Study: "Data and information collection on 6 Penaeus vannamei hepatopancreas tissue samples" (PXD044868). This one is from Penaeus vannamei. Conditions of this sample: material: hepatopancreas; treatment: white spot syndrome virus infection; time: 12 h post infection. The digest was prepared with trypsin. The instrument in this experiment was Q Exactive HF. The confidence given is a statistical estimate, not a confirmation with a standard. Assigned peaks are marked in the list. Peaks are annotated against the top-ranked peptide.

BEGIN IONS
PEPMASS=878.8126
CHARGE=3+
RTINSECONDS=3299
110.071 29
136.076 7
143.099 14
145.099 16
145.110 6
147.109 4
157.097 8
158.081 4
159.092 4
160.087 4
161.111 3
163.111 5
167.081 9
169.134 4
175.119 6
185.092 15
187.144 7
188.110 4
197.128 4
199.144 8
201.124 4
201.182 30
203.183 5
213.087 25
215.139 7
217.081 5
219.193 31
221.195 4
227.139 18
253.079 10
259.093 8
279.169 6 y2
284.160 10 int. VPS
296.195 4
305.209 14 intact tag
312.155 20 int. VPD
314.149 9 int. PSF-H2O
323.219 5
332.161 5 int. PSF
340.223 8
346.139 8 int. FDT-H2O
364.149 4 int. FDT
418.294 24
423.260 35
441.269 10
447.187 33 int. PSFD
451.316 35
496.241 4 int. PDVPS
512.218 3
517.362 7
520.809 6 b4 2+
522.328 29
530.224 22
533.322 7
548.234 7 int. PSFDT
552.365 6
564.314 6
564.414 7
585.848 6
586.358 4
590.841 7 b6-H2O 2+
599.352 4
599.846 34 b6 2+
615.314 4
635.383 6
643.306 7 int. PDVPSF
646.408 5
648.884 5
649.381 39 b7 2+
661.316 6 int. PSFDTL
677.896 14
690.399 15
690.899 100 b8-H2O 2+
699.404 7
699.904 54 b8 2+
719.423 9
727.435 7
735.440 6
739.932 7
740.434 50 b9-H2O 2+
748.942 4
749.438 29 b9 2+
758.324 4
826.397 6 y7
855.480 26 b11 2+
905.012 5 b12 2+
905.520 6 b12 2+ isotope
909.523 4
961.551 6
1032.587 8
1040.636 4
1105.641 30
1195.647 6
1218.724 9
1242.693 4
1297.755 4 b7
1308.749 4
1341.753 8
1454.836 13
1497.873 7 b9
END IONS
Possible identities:
1. [iTRAQ8plex]-K[iTRAQ8plex]SSESAVTVPDVPSFDTLF - medium
Precursor neutral mass: 2633.416 Da